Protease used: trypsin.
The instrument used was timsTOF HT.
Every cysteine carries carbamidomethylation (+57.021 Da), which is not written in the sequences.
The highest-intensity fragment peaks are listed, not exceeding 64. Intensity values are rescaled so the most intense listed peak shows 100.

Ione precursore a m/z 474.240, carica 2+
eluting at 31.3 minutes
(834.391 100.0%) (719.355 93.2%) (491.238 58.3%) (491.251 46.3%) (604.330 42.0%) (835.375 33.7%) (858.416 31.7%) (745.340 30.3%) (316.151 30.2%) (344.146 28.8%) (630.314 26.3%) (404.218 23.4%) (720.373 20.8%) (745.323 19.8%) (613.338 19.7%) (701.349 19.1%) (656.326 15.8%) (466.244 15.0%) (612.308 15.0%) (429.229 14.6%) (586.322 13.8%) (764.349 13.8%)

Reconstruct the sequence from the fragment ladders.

The precursor appears at m/z 474.240 with charge 2+; its neutral mass is 946.465 Da.

y-ion series, C-terminus onward, starting at 19.018 (water plus a proton):
y 404.218: +385.200 = a gap, not read here
y 491.251: +87.033 = S
y 604.330: +113.079 = L/I
y 719.355: +115.025 = D
y 834.391: +115.036 = D
Remaining mass between the last y ion and MH+: 113.08 = L/I

With a proton (1.007) as the starting point, the b ladder from the N-terminus reads:
b 344.146: +343.139 = a gap, not read here
b 858.416: +514.270 = a gap, not read here
Between the last b ion and the whole peptide (MH+ - H2O): 71.05 = A

Between the cleavages of b 858.416 and y 404.218, by the precursor mass: 314.15 = possibly Q + W (order not shown)

From these steps alone: LDDLS[314.15 Da]A. L = Leu or Ile.

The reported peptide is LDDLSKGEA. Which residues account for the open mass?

314.15 = KGE (calculated 314.159)
Whole peptide: calculated 946.461 Da, measured 946.465.

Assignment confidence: very high, 99%
Peak annotations: a3 (316.151), b3 (344.146), y4 (404.218), y5 (491.251), y6-18 (586.322), y6 (604.330), y7-18 (701.349), y7 (719.355), y8 (834.391), b8 (858.416)